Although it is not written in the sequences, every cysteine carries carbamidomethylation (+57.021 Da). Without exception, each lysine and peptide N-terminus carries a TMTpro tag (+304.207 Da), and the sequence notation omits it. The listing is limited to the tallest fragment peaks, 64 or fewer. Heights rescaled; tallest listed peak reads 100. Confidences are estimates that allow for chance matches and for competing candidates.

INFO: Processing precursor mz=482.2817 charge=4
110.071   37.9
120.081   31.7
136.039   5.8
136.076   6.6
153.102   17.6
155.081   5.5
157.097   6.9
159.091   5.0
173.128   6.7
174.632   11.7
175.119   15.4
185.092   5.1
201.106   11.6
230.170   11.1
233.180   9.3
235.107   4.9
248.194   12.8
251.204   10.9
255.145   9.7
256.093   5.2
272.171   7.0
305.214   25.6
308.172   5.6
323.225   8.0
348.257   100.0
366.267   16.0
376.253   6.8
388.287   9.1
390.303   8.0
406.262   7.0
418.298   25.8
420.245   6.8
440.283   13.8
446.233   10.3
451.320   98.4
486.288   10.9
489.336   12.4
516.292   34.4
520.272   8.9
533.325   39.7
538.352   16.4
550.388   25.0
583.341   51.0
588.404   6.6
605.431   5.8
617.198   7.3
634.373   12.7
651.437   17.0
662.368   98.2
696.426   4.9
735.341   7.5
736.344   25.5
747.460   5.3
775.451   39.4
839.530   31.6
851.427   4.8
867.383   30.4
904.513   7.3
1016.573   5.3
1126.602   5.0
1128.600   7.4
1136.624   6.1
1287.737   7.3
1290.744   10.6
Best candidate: LDELQASDVTVK (confidence 99%)
Monoisotopic mass: 1925.0967 Da
Mass error: +0.5 ppm
Cleavages seen: 7 of 11
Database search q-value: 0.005
Neutral mass: 1925.098 Da
Interpreted peaks: 305.214 (cleaved tag) | 390.303 (a_1) | 418.298 (b_1) | 451.320 (y_1) | 533.325 (b_2) | 550.388 (y_2) | 634.373 (a_3) | 651.437 (y_3) | 662.368 (b_3) | 747.460 (a_4) | 775.451 (b_4)

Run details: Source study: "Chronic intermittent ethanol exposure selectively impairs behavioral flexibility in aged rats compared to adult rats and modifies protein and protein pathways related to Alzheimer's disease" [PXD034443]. Species sampled: Rattus norvegicus. Enzymatic digestion was performed using trypsin. Recorded on Q Exactive HF.